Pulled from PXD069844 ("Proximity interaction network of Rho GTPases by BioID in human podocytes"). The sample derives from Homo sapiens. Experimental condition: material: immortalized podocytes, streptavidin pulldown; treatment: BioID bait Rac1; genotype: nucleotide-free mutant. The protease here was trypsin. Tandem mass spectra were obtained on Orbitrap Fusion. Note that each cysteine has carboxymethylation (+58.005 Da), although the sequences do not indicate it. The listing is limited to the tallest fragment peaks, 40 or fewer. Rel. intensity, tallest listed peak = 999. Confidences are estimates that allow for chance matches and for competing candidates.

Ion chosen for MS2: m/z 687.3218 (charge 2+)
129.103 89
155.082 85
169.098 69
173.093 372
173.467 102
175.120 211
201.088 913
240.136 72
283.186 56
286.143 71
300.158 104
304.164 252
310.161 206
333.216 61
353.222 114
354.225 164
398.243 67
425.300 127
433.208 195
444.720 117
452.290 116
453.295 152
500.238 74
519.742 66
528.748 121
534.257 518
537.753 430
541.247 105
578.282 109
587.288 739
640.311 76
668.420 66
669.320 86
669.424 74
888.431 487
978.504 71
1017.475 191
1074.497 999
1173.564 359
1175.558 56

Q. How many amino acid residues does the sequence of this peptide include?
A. It has 10 residues.

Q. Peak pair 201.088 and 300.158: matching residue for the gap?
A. Taking the difference yields 99.070, in agreement with valine (V), residue mass 99.068.

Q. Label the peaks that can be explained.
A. a_2 = 173.093; y_1 = 175.120; b_2 = 201.088; int(EVG) = 286.143; b_3 = 300.158; y_2 = 304.164; y_3 = 433.208; y_5²⁺ = 444.720; y_6-H2O²⁺ = 500.238; y_7-H2O²⁺ = 528.748; y_4 = 534.257; y_7²⁺ = 537.753; int(GEK[+226.0776]) = 541.247; y_8-H2O²⁺ = 578.282; y_8²⁺ = 587.288; y_5 = 888.431; y_6 = 1017.475; y_7 = 1074.497; y_8 = 1173.564

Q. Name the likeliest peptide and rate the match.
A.
1) AEVGEK[+226.0776]TEER (highly likely)

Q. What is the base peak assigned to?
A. That's y_7 at m/z 1074.497, in other words the last 7 residues (GEKTEER), charge 1+.

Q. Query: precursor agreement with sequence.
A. Computed m/z 687.3219, giving -0.2 ppm error.